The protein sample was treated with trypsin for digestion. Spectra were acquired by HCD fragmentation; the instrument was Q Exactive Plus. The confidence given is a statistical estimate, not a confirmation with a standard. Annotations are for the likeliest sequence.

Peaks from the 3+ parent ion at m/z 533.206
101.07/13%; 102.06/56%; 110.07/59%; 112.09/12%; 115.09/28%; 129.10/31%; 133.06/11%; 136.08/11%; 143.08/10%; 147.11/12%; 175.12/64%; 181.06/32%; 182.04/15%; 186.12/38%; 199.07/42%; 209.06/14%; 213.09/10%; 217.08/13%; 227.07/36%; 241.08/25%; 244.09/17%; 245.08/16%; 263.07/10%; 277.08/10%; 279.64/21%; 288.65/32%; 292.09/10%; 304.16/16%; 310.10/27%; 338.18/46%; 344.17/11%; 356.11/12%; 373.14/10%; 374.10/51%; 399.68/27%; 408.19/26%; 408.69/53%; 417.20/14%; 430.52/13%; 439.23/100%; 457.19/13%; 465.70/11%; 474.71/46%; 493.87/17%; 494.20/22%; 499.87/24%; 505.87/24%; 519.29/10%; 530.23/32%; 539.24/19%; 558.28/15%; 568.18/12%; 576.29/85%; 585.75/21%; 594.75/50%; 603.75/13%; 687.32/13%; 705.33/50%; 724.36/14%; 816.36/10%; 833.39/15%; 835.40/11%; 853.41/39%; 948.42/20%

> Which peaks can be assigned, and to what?
175.12 (y1), 338.18 (y2), 439.23 (y3), 576.29 (y4), 288.65 (y4++), 705.33 (y5), 833.39 (y6), 417.20 (y6++), 948.42 (y7), 474.71 (y7++), 539.24 (y8++), 603.75 (y9++), 245.08 (b2), 558.28 (y4-H2O), 279.64 (y4-H2O++), 687.32 (y5-H2O), 344.17 (y5-H2O++), 816.36 (y6-NH3), 408.19 (y6-H2O++), 408.69 (y6-NH3++), 465.70 (y7-H2O++), 530.23 (y8-H2O++), 594.75 (y9-H2O++), 227.07 (b2-H2O), 374.10 (b3-H2O), 102.06 (a1), 217.08 (a2), 244.09 (int(DQ)), 263.07 (int(DM(+15.99))), 277.08 (int(M(+15.99)E)), 373.14 (int(EDQ)), 101.07 (imm Q), 110.07 (imm H), 112.09 (imm R-NH3), 136.08 (imm Y)

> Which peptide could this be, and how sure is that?
EDM(+15.99)EEDQEHTYR (0.99)

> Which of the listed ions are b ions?
b2.

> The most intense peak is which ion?
The peak at m/z 439.23 belongs to y3, i.e. the last 3 residues (TYR), charge 1+.

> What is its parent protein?
Transmembrane 9 superfamily member 4 (TM9SF4, Q92544), residues 192 to 203.

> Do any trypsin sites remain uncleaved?
No.